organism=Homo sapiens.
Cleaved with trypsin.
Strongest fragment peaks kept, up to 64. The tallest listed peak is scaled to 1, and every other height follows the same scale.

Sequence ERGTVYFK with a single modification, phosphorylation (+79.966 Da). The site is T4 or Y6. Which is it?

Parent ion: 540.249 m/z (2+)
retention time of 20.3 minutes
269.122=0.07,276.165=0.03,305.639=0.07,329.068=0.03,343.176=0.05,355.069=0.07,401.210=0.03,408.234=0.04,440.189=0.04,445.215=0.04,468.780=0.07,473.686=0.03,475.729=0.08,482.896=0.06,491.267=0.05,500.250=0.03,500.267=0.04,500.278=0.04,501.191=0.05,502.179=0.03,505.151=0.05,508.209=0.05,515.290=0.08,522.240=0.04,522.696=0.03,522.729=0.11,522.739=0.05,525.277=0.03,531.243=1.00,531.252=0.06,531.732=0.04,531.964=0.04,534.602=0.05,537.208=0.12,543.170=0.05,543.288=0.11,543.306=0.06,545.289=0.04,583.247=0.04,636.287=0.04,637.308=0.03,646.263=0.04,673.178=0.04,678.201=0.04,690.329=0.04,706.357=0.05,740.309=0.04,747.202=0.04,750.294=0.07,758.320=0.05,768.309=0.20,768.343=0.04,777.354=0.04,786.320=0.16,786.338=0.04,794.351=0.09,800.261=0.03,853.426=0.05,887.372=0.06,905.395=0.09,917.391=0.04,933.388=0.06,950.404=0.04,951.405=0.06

Looking at y3 at 537.208, b5 at 543.288 and y4 at 636.287, the match is with Y6, not with T4. The site is Y6: ERGTVY[Phospho]FK.

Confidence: very strong
What each peak is:
537.208,y3
636.287,y4
794.351,y6
475.729,y7 2+
343.176,b3
543.288,b5
786.320,b6
933.388,b7
269.122,b2-NH3
525.277,b5-H2O
768.309,b6-H2O
758.320,a6
905.395,a7
491.267,parent-H3PO4 2+
531.243,parent-H2O 2+
531.732,parent-NH3 2+